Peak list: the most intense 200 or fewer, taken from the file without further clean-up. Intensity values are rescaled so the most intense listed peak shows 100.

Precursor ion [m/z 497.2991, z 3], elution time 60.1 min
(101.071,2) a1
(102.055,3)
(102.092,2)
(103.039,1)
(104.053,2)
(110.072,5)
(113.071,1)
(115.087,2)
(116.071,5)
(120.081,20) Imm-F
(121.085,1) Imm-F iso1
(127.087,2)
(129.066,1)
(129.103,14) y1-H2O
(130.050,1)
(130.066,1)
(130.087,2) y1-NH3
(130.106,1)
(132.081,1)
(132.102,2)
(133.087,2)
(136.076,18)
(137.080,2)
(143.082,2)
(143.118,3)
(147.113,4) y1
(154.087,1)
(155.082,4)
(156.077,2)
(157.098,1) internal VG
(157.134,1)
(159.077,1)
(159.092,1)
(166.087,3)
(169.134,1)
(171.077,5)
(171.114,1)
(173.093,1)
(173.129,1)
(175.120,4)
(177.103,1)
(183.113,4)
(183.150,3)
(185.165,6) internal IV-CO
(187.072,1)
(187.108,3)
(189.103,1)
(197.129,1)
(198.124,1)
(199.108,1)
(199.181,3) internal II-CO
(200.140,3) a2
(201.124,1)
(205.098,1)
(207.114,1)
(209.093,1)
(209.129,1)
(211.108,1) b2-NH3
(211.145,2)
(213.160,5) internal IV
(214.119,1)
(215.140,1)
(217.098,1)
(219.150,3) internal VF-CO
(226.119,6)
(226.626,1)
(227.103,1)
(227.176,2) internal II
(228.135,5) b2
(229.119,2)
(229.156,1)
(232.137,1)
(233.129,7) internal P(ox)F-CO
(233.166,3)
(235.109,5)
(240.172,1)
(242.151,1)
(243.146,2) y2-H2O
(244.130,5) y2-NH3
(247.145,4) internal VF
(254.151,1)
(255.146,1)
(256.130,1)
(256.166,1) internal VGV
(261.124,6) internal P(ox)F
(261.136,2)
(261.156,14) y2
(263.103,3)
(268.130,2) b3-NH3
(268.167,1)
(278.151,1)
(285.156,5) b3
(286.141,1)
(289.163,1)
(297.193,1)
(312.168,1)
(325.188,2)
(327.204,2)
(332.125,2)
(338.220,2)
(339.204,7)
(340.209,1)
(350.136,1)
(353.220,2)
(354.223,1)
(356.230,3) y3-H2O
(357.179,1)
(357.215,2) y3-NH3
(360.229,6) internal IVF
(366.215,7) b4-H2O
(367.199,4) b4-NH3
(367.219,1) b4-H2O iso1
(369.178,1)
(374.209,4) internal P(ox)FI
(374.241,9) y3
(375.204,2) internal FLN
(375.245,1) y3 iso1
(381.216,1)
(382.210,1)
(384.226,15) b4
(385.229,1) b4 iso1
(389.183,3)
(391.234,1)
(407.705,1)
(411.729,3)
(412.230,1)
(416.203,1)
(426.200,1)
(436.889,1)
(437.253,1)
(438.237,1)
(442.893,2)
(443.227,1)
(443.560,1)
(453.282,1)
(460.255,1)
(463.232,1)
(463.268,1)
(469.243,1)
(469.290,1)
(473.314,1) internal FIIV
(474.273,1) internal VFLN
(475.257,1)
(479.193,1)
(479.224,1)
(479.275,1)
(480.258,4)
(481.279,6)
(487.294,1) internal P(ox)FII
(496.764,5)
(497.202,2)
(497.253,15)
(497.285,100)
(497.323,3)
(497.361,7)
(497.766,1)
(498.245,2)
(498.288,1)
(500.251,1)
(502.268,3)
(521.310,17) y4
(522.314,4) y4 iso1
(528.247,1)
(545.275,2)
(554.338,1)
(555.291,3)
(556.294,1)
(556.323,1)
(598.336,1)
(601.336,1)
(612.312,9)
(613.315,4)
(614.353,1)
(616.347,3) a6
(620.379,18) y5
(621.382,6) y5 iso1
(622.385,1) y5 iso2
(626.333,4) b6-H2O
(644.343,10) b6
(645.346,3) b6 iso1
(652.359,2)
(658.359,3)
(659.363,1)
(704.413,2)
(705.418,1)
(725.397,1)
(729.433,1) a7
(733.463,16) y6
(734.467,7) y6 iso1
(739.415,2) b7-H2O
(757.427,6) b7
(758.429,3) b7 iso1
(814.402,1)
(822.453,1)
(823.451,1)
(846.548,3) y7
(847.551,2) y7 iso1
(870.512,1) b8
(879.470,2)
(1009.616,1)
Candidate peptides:
  QVGVP(ox)FIIVFLNK - 70%
  something unlisted - 30%
Observed mass: 1488.875 Da

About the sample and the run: Digestion: trypsin. Spectra were acquired by HCD fragmentation; the instrument was Orbitrap Exploris 480.